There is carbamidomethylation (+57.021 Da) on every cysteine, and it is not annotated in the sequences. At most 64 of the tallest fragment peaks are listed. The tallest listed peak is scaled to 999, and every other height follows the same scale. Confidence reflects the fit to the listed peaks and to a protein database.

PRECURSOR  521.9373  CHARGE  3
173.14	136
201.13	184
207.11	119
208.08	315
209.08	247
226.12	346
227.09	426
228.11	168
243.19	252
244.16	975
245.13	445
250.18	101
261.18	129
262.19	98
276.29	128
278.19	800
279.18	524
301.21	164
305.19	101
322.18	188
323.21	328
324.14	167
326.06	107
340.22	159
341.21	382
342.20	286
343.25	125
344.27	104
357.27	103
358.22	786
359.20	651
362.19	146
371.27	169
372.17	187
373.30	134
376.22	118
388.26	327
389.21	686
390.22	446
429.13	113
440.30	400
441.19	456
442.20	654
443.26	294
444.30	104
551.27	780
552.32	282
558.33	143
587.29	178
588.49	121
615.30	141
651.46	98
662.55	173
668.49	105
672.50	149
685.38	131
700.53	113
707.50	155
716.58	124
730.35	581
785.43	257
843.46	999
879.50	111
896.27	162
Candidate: KAEINEN(deam)GGVYAGLK
Assignment confidence: 0.70
Observed mass: 1562.790 Da
Ions assigned: y4 = 388.26, y5 = 551.27, y5^2 = 276.29, y7 = 707.50, y9 = 879.50, y9^2 = 440.30, b4 = 442.20, b6 = 685.38, b8^2 = 429.13, a3 = 301.21, y5 M+1 = 552.32

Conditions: Experimental condition: organism: Bdellovibrio bacteriovorus; material: cells; extract: sucrose gradient top fraction (soluble cytosolic proteins); method: LTQ Orbitrap Velos, CID, 120 min stepped gradient. Digest: trypsin. The data were collected using CID fragmentation. Fragment tolerance: 0.5 m/z.